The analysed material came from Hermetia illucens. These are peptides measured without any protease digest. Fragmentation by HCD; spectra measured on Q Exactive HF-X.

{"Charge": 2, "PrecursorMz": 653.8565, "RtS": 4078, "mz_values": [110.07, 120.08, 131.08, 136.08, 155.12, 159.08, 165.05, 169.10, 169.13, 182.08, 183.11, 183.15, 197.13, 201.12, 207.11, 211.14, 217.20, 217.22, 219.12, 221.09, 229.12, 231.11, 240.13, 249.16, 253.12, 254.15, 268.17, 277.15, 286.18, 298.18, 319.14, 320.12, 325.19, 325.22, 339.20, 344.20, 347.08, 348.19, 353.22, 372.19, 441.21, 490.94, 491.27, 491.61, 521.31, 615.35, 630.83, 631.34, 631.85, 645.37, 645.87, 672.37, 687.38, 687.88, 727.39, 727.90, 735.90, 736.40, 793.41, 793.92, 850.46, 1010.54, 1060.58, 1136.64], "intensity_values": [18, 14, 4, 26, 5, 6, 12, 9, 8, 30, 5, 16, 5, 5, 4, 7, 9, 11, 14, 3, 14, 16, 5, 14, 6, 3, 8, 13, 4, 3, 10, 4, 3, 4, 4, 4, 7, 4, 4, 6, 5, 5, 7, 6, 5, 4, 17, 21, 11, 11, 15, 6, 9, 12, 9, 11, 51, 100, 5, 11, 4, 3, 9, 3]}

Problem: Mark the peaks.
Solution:
182.08 → y(1)
253.12 → y(2)
277.15 → b(2)
348.19 → b(3)
615.35 → b(6)
672.37 → b(7)
249.16 → a(2)
136.08 → immonium Y

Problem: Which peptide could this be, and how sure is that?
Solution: YIAPAVGPVVSAY, very high, 99%

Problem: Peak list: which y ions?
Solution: y1 and y2.

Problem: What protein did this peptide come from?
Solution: Cuticle protein 16.5 (HERILL_LOCUS4692, A0A7R8UJA8), residues 18 to 30.